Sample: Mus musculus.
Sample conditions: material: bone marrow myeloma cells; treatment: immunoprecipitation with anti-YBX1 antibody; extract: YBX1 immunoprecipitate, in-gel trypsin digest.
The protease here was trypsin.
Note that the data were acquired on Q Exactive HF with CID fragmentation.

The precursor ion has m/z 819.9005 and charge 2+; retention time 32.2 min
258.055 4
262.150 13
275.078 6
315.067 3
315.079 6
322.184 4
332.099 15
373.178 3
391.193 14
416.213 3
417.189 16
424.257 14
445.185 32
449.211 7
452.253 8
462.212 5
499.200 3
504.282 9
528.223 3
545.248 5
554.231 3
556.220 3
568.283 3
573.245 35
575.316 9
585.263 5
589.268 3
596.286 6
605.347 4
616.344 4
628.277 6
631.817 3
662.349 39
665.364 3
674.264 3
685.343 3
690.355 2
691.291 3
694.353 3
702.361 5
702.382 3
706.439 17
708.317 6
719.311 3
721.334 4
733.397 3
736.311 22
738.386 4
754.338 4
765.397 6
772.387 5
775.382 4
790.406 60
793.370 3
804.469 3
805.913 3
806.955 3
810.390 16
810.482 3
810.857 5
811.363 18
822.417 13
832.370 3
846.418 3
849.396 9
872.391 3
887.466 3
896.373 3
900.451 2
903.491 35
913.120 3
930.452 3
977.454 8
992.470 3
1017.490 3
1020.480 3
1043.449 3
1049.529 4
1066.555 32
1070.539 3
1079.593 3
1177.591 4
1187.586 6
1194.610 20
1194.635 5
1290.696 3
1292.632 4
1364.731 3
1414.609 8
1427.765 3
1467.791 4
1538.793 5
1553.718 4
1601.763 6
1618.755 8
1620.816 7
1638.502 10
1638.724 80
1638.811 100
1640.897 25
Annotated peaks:
262.150 → y2 +SR
391.193 → y3 +E
504.282 → y4 +I
575.316 → y5 +A
662.349 → y6 +S
790.406 → y7 +Q
903.491 → y8 +L
452.253 → y8^2
1066.555 → y9 +Y
1194.610 → y10 +Q
1364.731 → y12 +GI
275.078 → b2 +[+57.0215]-C[+57.0215]G
332.099 → b3 +G
445.185 → b4 +I
573.245 → b5 +Q
736.311 → b6 +Y
849.396 → b7 +L
977.454 → b8 +Q
373.178 → y3-H2O
772.387 → y7-H2O
1049.529 → y9-NH3
1177.591 → y10-NH3
702.361 → y13-H2O^2
556.220 → b5-NH3
832.370 → b7-NH3
417.189 → a4
545.248 → a5
708.317 → a6
Putative IDs:
* [+57.0215]-C[+57.0215]GGIQYLQSAIESR 0.75